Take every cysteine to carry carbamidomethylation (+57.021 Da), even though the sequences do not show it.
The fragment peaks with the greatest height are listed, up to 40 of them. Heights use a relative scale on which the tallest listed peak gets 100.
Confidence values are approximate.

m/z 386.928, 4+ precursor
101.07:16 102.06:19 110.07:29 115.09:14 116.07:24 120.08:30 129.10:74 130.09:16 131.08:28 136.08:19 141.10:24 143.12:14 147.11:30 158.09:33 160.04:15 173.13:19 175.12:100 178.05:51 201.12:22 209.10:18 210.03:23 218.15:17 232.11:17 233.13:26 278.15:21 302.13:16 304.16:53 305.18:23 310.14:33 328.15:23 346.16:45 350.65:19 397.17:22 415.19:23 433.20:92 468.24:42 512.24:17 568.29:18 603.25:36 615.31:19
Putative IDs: {"AHHPCPPDSIEER": 0.99}
Modified residues: only the fixed ones
Bond coverage: 7 of 12
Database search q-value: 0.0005
Neutral mass: 1543.683 Da
Peak assignments: immonium E at 102.06; immonium H at 110.07; y1-NH3+ at 158.09; int SI-CO at 173.13; y1+ at 175.12; int SI at 201.12; b2+ at 209.10; b5++ at 302.13; y2+ at 304.16; int PPD at 310.14; b3-H2O+ at 328.15; b3+ at 346.16; b6++ at 350.65; int PPDS at 397.17; y3-H2O+ at 415.19; y3+ at 433.20; b5+ at 603.25; y5-H2O+ at 615.31

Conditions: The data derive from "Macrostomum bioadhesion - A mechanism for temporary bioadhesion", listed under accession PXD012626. The sample was sourced from Macrostomum lignano. Conditions of this sample: strain: DV1; material: adhesive footprints. Protease for the digest: trypsin. The spectra come from Q Exactive, and fragmentation was by HCD.